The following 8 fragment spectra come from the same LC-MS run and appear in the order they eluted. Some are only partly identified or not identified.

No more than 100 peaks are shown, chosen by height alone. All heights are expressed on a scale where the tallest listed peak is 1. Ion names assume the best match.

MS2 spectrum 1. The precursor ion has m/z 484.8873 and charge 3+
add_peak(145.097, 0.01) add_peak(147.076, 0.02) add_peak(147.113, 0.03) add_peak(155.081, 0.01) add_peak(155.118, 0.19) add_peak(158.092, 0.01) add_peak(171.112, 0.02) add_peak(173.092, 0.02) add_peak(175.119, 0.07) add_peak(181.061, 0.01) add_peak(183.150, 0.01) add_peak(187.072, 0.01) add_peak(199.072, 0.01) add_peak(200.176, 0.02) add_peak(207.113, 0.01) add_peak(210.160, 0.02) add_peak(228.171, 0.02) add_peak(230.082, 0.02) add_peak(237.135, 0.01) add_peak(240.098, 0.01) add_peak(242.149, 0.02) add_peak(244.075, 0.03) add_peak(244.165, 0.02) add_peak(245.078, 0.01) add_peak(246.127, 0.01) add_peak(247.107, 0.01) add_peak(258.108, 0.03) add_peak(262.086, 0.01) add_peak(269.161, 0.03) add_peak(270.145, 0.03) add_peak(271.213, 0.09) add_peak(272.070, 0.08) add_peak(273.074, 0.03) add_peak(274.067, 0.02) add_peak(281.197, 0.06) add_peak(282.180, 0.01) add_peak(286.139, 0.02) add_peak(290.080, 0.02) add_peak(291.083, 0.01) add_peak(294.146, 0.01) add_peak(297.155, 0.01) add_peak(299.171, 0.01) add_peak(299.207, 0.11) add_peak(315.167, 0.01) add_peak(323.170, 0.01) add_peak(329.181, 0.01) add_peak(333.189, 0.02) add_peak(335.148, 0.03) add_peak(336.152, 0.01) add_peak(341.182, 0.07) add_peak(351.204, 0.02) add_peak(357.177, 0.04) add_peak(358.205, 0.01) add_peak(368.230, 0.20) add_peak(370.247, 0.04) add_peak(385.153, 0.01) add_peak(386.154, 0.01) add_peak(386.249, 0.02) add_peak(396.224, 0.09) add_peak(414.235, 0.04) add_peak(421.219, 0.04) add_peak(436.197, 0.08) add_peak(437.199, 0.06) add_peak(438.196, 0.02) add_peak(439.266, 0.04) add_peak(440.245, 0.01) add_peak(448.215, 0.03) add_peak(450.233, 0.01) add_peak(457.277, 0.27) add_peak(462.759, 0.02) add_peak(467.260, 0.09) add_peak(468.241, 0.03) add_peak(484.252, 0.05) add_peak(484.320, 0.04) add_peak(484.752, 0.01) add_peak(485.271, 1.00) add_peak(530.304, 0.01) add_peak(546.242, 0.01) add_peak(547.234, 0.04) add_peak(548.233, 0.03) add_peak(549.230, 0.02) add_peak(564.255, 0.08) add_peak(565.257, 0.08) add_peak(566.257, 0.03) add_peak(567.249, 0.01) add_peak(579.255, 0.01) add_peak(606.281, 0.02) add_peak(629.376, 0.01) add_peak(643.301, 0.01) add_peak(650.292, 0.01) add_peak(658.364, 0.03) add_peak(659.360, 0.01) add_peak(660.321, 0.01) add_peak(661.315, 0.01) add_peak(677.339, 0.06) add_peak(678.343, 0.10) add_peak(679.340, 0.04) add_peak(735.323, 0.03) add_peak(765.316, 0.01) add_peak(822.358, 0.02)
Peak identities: {"175.12": "y1 +R", "333.19": "y3 +SA", "448.22": "y4 +D", "579.26": "y5 +M", "650.29": "y6 +A", "765.32": "y7 +D", "173.09": "b2 +AT", "158.09": "y1-NH3", "567.25": "y10-NH3^2+", "155.08": "b2-H2O", "145.10": "a2"}
Peptide call: ATEQEKDAMDSAR selected as M+1
Chance of being right: 0.80

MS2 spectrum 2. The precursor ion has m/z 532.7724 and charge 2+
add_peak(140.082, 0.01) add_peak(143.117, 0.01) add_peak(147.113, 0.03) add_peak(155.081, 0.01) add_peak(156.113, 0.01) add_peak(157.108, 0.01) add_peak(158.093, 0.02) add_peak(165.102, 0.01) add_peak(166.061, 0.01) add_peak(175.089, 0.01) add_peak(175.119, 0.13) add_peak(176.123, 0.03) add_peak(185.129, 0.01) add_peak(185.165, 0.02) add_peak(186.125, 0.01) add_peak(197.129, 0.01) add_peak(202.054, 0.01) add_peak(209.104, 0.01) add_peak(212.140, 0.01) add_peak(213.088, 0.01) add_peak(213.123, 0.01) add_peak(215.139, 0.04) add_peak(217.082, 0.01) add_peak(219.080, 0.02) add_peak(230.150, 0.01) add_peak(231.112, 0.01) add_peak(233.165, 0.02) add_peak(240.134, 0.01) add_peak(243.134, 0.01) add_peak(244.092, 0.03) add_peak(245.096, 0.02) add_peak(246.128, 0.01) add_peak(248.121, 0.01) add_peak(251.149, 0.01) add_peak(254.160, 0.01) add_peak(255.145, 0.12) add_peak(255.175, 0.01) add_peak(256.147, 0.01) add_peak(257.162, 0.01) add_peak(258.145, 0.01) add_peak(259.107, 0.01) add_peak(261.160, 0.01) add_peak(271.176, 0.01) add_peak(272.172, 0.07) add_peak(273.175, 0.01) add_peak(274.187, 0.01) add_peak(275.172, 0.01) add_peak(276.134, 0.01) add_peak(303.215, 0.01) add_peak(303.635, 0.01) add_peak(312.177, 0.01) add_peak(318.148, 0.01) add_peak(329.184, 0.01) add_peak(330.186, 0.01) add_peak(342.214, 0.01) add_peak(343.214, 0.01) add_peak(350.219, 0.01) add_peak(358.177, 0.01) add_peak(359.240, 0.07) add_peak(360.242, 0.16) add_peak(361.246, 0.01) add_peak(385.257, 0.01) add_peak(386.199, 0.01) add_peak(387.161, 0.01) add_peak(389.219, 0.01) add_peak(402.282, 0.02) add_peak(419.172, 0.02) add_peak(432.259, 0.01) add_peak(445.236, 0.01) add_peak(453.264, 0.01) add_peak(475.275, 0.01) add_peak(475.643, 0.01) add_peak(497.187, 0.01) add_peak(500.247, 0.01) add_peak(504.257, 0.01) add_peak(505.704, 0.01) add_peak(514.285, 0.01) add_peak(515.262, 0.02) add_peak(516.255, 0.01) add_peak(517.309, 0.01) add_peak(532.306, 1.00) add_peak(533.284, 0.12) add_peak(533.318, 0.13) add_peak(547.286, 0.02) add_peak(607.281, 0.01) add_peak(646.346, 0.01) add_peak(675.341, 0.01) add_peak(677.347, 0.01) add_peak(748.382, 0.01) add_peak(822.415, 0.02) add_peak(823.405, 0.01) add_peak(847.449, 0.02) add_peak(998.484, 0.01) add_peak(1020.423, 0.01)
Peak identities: {"175.12": "y1 +R", "303.22": "y2 +K", "432.26": "y3 +E", "547.29": "y4 +N(+0.98)", "675.34": "y5 +Q", "822.42": "y6 +F", "243.13": "b2 +EI", "157.11": "y1-H2O", "158.09": "y1-NH3", "500.25": "b4-H2O", "215.14": "a2", "389.22": "int(IFQ)", "176.12": "y1 M+1"}
Peptide call: EIFQN(+0.98)EKR
Chance of being right: 0.99
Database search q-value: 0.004

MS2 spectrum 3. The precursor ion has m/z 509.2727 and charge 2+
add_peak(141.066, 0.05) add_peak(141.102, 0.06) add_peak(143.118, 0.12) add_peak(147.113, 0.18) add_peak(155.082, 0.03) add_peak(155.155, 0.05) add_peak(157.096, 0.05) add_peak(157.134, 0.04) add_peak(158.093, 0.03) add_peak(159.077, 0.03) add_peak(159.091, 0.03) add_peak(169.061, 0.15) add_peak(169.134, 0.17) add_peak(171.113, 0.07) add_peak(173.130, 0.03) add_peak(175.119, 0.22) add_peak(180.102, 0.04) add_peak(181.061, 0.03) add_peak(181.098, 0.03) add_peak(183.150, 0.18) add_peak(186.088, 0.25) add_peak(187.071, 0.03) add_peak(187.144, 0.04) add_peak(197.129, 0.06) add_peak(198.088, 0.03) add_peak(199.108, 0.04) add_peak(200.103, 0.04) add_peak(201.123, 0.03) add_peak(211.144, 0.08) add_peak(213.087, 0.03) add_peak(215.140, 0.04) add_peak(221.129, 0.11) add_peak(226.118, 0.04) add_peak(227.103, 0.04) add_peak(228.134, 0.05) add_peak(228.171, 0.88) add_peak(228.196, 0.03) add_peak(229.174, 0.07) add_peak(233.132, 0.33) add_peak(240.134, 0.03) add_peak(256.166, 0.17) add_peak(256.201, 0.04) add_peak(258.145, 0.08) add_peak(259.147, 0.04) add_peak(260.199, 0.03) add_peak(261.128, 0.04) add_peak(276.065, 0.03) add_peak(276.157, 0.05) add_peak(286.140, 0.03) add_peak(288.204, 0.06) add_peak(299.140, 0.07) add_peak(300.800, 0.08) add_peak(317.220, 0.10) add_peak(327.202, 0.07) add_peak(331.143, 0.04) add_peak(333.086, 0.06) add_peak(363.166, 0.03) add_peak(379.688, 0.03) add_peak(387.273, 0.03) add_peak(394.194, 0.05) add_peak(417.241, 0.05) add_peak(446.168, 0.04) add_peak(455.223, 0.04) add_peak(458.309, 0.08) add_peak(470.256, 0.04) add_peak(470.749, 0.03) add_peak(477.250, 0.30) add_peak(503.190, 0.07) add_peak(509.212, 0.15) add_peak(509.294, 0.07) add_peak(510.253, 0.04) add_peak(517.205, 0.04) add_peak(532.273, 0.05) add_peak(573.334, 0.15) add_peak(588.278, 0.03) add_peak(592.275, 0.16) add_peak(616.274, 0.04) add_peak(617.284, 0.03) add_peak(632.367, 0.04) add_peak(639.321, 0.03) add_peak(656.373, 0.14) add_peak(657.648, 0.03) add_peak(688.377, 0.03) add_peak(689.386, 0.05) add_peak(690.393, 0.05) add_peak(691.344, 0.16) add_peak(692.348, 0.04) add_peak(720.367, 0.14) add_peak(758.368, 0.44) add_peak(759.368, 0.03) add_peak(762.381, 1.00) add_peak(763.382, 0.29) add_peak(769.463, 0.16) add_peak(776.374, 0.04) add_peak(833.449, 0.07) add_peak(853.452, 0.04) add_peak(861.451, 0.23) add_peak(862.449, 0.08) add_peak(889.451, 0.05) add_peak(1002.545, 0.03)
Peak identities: {"147.11": "y1 +K", "260.20": "y2 +I", "317.22": "y3 +G", "477.25": "y4 +C(+57.02)", "592.28": "y5 +D", "691.34": "y6 +V", "762.38": "y7 +A", "861.45": "y8 +V", "157.10": "b1 +(+57.02)-V", "256.17": "b2 +V", "327.20": "b3 +A", "228.17": "a2", "286.14": "int(AVD)", "331.14": "int(C(+57.02)GI)", "333.09": "int(DC(+57.02)G)", "446.17": "int(AVDC(+57.02))", "229.17": "a2 M+1", "692.35": "y6 M+1", "763.38": "y7 M+1", "862.45": "y8 M+1"}
Peptide call: (+57.02)-VVAVDC(+57.02)GIK
Chance of being right: 0.85
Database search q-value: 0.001

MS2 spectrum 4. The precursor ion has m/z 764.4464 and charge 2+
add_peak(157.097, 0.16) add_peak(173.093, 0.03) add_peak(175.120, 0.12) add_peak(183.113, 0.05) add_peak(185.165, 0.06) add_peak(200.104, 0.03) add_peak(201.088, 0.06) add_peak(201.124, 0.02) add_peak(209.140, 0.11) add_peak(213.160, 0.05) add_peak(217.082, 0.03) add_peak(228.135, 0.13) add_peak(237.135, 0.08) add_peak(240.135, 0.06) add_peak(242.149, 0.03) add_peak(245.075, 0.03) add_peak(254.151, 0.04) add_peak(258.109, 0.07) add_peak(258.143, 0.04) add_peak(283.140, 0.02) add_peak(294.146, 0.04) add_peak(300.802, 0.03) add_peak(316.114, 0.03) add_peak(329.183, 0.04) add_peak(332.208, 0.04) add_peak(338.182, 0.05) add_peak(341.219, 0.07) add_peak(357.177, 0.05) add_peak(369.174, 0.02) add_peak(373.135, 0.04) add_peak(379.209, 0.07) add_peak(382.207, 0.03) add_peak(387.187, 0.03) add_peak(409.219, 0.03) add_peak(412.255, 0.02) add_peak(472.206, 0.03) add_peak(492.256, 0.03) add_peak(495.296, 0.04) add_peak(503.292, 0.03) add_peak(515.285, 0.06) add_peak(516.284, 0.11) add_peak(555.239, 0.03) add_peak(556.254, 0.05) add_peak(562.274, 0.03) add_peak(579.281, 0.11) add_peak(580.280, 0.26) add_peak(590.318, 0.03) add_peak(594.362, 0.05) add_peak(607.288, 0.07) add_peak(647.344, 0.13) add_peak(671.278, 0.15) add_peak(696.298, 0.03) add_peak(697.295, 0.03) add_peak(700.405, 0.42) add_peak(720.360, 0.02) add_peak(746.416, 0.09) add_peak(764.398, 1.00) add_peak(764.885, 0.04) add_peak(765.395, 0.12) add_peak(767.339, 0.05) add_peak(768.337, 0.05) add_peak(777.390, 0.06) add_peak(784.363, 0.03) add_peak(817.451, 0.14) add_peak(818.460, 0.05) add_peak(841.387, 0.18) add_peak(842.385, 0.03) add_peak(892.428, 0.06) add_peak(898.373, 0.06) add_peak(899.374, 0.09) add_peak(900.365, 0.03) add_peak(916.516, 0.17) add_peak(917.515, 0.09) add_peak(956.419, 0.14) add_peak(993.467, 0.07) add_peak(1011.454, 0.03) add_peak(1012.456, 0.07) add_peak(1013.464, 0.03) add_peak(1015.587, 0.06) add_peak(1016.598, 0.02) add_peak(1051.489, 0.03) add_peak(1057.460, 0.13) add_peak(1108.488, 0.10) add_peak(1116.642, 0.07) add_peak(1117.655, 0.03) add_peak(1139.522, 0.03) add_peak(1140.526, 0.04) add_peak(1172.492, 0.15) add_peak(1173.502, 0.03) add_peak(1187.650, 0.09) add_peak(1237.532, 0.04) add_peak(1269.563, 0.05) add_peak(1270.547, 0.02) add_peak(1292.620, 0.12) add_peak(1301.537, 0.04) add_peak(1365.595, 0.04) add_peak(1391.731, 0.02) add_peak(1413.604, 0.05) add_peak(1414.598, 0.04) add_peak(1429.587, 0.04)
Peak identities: {"503.29": "y5", "590.32": "y6 +S", "647.34": "y7 +G", "746.42": "y8 +V", "817.45": "y9 +A", "916.52": "y10 +V", "1015.59": "y11 +V", "1116.64": "y12 +T", "1187.65": "y13 +A", "213.16": "b2 +VL", "341.22": "b3 +Q", "412.26": "b4 +A", "495.30": "b5-H2O", "594.36": "b6-H2O", "185.17": "a2", "818.46": "y9 M+1", "917.52": "y10 M+1", "1016.60": "y11 M+1", "1117.66": "y12 M+1"}
Peptide call: VLQATVVAVGSGGK(+57.02)GK
Chance of being right: 0.70

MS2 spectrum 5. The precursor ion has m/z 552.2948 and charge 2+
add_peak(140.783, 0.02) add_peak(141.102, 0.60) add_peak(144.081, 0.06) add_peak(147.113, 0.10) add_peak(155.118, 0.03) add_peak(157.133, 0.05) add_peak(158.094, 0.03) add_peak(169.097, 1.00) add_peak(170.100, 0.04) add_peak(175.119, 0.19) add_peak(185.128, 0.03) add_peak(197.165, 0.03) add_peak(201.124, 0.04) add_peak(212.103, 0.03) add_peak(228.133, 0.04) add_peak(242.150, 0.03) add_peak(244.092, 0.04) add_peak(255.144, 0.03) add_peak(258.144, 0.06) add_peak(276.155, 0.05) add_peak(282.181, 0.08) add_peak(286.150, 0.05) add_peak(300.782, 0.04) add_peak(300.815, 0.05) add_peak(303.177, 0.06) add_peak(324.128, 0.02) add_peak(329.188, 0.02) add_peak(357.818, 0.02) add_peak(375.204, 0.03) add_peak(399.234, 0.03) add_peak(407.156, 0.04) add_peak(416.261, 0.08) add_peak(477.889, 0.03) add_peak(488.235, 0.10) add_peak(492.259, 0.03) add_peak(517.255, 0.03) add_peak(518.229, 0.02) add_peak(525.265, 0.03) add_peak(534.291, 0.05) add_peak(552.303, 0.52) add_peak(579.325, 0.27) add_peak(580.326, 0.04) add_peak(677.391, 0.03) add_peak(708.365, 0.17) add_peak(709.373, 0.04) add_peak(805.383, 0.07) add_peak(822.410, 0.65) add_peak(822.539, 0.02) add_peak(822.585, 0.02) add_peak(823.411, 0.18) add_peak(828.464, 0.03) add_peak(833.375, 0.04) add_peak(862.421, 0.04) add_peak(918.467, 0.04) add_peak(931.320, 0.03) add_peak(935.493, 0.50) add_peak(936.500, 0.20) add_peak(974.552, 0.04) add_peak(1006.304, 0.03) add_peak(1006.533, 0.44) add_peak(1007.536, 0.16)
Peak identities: {"175.12": "y1 +R", "303.18": "y2 +Q", "416.26": "y3 +I", "579.33": "y4 +Y", "708.37": "y5 +E", "822.41": "y6 +N", "935.49": "y7 +I", "1006.53": "y8 +A", "169.10": "b2 +PA", "282.18": "b3 +I", "525.27": "b5 +NE", "158.09": "y1-NH3", "286.15": "y2-NH3", "399.23": "y3-NH3", "805.38": "y6-NH3", "918.47": "y7-NH3", "141.10": "a2", "157.13": "int(AI-CO)", "185.13": "int(AI)", "228.13": "int(IN)", "242.15": "int(IQ)", "244.09": "int(NE)", "407.16": "int(NEY)", "170.10": "b2 M+1", "580.33": "y4 M+1", "709.37": "y5 M+1", "823.41": "y6 M+1", "936.50": "y7 M+1", "1007.54": "y8 M+1"}
Peptide call: PAINEYIQR
Chance of being right: 0.99
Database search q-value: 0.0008

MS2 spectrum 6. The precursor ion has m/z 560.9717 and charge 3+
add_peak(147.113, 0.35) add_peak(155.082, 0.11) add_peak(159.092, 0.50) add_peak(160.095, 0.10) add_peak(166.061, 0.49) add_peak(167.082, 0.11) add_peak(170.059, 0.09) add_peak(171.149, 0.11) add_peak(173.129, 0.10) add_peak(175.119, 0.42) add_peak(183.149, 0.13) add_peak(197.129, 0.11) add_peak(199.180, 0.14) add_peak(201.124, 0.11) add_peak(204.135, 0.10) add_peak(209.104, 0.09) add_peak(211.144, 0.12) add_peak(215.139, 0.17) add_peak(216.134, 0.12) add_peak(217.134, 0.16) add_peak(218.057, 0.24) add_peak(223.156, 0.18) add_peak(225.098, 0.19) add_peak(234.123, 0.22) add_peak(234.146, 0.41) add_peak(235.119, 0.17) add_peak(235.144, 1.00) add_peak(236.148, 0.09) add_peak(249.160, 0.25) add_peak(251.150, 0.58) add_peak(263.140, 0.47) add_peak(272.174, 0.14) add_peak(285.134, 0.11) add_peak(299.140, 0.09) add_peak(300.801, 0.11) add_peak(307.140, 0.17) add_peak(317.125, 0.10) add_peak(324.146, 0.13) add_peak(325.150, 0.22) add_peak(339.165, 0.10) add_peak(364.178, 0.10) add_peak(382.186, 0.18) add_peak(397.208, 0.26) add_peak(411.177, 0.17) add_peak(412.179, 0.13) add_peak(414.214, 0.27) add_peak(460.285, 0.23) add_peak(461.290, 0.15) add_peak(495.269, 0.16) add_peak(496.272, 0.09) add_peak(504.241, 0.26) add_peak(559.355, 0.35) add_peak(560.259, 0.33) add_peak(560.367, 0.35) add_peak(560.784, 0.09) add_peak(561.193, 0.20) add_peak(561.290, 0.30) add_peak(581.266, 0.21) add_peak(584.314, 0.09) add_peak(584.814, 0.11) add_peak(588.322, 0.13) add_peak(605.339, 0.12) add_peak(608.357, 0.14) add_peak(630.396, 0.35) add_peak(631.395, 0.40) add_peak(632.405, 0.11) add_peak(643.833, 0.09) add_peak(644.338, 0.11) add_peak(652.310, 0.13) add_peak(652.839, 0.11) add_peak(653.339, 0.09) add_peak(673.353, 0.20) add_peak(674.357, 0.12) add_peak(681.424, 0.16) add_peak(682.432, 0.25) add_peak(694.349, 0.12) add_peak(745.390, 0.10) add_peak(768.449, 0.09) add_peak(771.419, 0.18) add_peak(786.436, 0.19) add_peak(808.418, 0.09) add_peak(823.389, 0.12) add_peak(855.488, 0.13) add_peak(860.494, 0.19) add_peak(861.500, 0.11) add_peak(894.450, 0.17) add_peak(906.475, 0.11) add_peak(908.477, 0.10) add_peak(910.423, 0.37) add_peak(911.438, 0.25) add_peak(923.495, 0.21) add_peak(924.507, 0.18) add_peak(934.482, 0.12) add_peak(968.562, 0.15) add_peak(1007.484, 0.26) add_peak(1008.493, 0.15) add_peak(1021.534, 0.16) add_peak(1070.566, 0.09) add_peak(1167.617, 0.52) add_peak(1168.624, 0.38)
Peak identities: {"147.11": "y1 +K", "234.15": "y2 +S", "397.21": "y3 +Y", "673.35": "y5 +LY", "786.44": "y6 +L", "923.50": "y7 +H", "1070.57": "y8 +F", "1167.62": "y9 +P", "584.31": "y9^2+", "652.84": "y10^2+ +H", "263.14": "b2 +VY", "894.45": "b7", "216.13": "y2-H2O", "906.48": "y7-NH3", "643.83": "y10-H2O^2+", "644.34": "y10-NH3^2+", "495.27": "b4-H2O", "235.14": "a2", "382.19": "int(HPF)", "414.21": "int(YIH)", "608.36": "int(PFHLL)", "771.42": "int(PFHLLY)", "236.15": "a2 M+1", "496.27": "b4-H2O M+1", "584.81": "y9^2+ M+1", "653.34": "y10^2+ M+1", "674.36": "y5 M+1", "1168.62": "y9 M+1"}
Peptide call: VYIHPFHLLYYSK selected as M+1
Chance of being right: 0.99
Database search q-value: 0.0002

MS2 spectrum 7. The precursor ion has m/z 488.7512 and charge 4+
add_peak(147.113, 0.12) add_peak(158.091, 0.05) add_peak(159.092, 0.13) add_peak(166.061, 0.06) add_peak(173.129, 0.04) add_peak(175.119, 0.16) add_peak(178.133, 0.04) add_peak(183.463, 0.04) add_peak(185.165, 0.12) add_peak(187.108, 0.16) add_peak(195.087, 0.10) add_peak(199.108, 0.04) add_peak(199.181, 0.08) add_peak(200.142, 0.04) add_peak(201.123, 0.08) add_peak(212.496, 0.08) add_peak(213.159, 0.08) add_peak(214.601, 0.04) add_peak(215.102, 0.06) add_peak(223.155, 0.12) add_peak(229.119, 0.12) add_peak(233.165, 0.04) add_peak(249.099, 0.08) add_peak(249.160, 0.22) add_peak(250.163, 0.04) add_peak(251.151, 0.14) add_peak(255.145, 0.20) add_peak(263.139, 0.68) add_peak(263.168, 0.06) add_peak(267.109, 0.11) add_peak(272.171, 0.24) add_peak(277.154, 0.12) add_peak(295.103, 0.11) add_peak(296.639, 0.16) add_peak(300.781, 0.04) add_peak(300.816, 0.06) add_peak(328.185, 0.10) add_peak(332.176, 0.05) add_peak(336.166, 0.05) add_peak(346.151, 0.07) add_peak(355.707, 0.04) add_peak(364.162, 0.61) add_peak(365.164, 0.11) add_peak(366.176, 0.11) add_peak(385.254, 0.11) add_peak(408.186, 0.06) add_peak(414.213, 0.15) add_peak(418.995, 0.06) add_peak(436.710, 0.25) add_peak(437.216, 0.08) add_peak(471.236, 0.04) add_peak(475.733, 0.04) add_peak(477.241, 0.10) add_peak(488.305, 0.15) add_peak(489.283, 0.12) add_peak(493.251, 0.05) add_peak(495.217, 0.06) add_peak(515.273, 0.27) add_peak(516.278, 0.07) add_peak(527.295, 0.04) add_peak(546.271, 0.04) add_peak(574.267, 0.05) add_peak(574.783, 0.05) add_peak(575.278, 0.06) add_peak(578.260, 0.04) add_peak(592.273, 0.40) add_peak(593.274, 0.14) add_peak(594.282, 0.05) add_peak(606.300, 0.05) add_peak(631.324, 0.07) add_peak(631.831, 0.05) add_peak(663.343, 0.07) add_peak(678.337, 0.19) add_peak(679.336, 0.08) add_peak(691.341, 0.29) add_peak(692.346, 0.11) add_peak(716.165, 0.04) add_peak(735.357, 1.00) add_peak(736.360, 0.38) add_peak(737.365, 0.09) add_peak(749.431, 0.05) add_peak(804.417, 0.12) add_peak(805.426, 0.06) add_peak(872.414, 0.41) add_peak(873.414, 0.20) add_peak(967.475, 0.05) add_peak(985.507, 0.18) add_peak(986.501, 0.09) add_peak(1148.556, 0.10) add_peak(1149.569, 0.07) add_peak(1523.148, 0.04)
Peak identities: {"175.12": "y1 +R", "272.17": "y2 +P", "515.27": "y4 +GW", "678.34": "y5 +Y", "735.36": "y6 +G", "872.41": "y7 +H", "436.71": "y7^2+", "985.51": "y8 +L", "493.25": "y8^2+", "1148.56": "y9 +Y", "574.78": "y9^2+", "631.32": "y10^2+ +I", "364.16": "b3 +PEH", "477.24": "b4 +I", "592.27": "b5 +D", "296.64": "b5^2+", "691.34": "b6 +V", "804.42": "b7 +I", "967.48": "b8 +Y", "158.09": "y1-NH3", "255.15": "y2-NH3", "346.15": "b3-H2O", "574.27": "b5-H2O", "199.11": "a2", "336.17": "a3", "663.34": "a6", "185.17": "int(VI-CO)", "187.11": "int(DV-CO)", "195.09": "int(HG)", "201.12": "int(ID-CO)", "213.16": "int(VI)", "215.10": "int(DV)", "223.16": "int(HI-CO)", "229.12": "int(ID)", "249.10": "int(EH-H2O)", "249.16": "int(IY-CO)", "251.15": "int(HI)", "267.11": "int(EH)", "277.15": "int(IY)", "328.19": "int(IDV)", "366.18": "int(HID)", "414.21": "int(YLH)", "471.24": "int(YLHG)", "495.22": "int(EHID)", "527.30": "int(IYLH)", "159.09": "imm. W", "250.16": "int(IY-CO) M+1", "365.16": "b3 M+1", "437.22": "y7^2+ M+1", "516.28": "y4 M+1", "593.27": "b5 M+1", "594.28": "b5 M+2", "631.83": "y10^2+ M+1", "679.34": "y5 M+1", "692.35": "b6 M+1", "736.36": "y6 M+1", "737.37": "y6 M+2", "805.43": "b7 M+1", "873.41": "y7 M+1", "1149.57": "y9 M+1"}
Peptide call: PEHIDVIYLHGYGWPR
Chance of being right: 0.99
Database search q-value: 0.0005

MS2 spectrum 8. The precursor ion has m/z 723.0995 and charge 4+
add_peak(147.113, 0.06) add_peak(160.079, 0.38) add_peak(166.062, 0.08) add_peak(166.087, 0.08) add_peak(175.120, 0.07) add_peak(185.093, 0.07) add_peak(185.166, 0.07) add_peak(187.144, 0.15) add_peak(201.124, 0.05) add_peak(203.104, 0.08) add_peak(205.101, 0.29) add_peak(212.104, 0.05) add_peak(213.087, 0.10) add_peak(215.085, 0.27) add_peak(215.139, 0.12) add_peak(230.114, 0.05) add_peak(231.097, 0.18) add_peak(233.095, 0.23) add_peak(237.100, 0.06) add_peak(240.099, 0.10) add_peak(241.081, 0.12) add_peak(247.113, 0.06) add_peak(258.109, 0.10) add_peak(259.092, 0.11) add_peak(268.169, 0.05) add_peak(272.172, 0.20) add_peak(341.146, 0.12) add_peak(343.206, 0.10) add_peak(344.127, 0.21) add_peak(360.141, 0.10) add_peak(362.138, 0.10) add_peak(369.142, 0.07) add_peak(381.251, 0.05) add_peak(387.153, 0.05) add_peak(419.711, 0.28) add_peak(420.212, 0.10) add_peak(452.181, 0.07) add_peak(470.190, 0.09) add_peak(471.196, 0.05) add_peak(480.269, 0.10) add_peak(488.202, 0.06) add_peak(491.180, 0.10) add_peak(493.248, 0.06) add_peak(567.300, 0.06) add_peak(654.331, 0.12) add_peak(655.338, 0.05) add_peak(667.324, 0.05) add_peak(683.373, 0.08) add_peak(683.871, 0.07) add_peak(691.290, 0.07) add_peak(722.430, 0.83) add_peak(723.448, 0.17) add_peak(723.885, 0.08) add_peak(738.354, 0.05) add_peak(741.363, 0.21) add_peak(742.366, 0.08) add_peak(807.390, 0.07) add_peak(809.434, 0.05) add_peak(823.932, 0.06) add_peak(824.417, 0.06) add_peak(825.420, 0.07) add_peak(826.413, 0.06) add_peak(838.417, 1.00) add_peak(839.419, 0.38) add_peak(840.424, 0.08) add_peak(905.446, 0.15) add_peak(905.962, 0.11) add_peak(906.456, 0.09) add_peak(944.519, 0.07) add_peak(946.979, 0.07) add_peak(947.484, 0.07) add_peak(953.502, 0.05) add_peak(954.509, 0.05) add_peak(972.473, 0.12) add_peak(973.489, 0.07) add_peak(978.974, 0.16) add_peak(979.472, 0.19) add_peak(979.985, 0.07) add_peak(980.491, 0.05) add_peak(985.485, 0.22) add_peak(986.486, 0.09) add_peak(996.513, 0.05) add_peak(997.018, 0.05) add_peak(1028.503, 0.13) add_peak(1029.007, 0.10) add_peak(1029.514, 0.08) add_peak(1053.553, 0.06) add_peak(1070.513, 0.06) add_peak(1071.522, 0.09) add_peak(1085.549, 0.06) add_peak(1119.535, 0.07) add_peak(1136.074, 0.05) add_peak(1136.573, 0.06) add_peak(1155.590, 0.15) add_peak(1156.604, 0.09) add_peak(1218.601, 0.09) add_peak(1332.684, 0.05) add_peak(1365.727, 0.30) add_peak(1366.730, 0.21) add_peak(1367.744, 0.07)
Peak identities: {"175.12": "y1 +R", "272.17": "y2 +P", "343.21": "y3 +A", "480.27": "y4 +H", "567.30": "y5 +S", "654.33": "y6 +S", "741.36": "y7 +S", "838.42": "y8 +P", "419.71": "y8^2+", "985.49": "y9 +F", "493.25": "y9^2+", "1155.59": "y11 +GL", "1365.73": "y13 +PL", "683.37": "y13^2+", "905.45": "y17^2+", "978.97": "y18^2+ +M(+15.99)", "1028.50": "y19^2+ +V", "233.10": "b2 +MT", "362.14": "b3 +E", "491.18": "b4 +E", "946.98": "y18-CH4SO^2+", "996.51": "y19-CH4SO^2+", "215.09": "b2-H2O", "344.13": "b3-H2O", "205.10": "a2", "185.09": "int(PS)", "187.14": "int(TL-CO)", "203.10": "int(TE-CO)", "212.10": "int(QT-H2O)", "213.09": "int(TE-H2O)", "215.14": "int(TL)", "230.11": "int(QT)", "231.10": "int(TE)", "240.10": "int(EQ-H2O)", "241.08": "int(EE-H2O)", "247.11": "int(VM(+15.99))", "258.11": "int(EQ)", "259.09": "int(EE)", "360.14": "int(TEE)", "369.14": "int(EEQ-H2O)", "381.25": "int(PLGL)", "387.15": "int(EEQ)", "488.20": "int(TEEQ)", "420.21": "y8^2+ M+1", "655.34": "y6 M+1", "683.87": "y13^2+ M+1", "742.37": "y7 M+1", "839.42": "y8 M+1", "840.42": "y8 M+2", "947.48": "y18-CH4SO^2+ M+1", "979.47": "y18^2+ M+1", "986.49": "y9 M+1", "997.02": "y19-CH4SO^2+ M+1", "1029.01": "y19^2+ M+1", "1029.51": "y19^2+ M+2", "1156.60": "y11 M+1", "1366.73": "y13 M+1", "1367.74": "y13 M+2"}
Peptide call: MTEEQTLVM(+15.99)YSGHPLGLFPSSSHAPR selected as M+1
Chance of being right: 0.99
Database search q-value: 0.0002

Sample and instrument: Species of origin: Rattus norvegicus. Sample conditions: strain: Sprague-Dawley; material: liver; treatment: disulfiram; dose: 100 mg/kg body weight; medium: standard diet; time: 12 weeks. Proteins were digested with trypsin. Recorded with HCD fragmentation (instrument: Q Exactive).